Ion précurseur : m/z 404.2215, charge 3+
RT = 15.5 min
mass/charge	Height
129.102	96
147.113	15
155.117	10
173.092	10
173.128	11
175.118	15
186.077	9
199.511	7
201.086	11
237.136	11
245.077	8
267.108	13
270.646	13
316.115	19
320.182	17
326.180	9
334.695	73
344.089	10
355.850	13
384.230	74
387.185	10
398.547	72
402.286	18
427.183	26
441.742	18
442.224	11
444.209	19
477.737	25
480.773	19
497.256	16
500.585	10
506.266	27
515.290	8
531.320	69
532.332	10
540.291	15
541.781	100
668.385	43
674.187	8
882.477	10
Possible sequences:
  KAEDVHEVRK - 99%
PTMs: none
Formula: C51H87N17O17
Cleavages seen: 8 of 9
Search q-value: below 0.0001
Stretches of unproven order: V8-R9
Explained peaks:
147.113 → y1
402.286 → y3
531.320 → y4
668.385 → y5
334.695 → y5++
384.230 → y6++
882.477 → y7
441.742 → y7++
506.266 → y8++
541.781 → y9++
444.209 → b4
129.102 → y1-H2O
326.180 → y5-NH3++
497.256 → y8-H2O++
427.183 → b4-NH3
398.547 → prec-NH3+++
173.092 → internal AE-CO
201.086 → internal AE
237.136 → internal VH
245.077 → internal ED
267.108 → internal HE
316.115 → internal AED

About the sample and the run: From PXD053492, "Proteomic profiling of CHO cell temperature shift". Organism: Cricetulus griseus. Experimental condition: strain: CHO-K1 (monoclonal antibody producing); material: cells; medium: SFM-II; treatment: temperature shift to 31 °C. Proteolysis: trypsin. Spectra were recorded on Orbitrap Eclipse using HCD fragmentation.